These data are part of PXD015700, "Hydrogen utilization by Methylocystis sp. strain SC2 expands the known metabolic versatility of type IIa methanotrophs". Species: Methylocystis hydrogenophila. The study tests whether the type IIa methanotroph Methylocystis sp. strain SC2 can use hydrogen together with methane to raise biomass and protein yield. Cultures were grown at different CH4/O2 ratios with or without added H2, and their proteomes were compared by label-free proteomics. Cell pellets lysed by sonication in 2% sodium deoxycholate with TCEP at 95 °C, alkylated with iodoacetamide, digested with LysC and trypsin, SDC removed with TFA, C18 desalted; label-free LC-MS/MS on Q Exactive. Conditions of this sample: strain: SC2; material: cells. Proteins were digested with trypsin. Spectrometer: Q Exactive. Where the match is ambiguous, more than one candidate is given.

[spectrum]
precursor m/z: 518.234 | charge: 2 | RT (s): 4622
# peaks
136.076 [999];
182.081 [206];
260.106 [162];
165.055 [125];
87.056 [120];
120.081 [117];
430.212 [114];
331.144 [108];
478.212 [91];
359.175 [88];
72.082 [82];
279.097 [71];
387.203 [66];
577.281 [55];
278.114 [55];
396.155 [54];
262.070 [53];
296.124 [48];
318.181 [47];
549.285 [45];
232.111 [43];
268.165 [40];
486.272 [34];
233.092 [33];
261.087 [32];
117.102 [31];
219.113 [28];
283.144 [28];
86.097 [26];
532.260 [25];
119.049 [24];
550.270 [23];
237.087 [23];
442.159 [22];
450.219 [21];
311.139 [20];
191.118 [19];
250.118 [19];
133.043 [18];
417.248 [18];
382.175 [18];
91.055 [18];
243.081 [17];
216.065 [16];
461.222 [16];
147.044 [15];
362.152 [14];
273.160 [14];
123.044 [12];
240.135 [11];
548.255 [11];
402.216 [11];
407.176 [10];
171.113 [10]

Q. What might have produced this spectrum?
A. VC[Carbamidomethyl]VAFYNY
Confidence in the match: 0.99

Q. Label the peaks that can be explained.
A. 136.08: Imm-Y, 182.08: y1, 260.11: b2, 87.06: Imm-N, 120.08: Imm-F, 430.21: b4, 331.14: int C[Carbamidomethyl]VA, 478.21: int C[Carbamidomethyl]VAF, 359.18: b3, 72.08: Imm-V, 279.10: y2-NH3, 577.28: b5, 278.11: y2-H2O, 296.12: y2, 318.18: int VAF, 549.29: a5, 232.11: a2, 219.11: int AF, 283.14: int FY-CO, 442.16: y3-NH3, 311.14: int FY, 191.12: int AF-CO, 133.04: Imm-C(cam), 382.18: int AFY, 402.22: a4, 171.11: int VA

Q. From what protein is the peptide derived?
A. Glycine zipper domain-containing protein (F7D13_05950, A0ABX6EJN1, Methylocystis rosea), residues 89 to 96; it is shared, with other genes numbering 1.

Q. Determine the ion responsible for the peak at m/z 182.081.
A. The signal at m/z 182.081 is annotated y1: the last residue (Y), charge 1+.

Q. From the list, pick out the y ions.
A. y1 and y2.

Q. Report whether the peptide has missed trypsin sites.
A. Count: 0.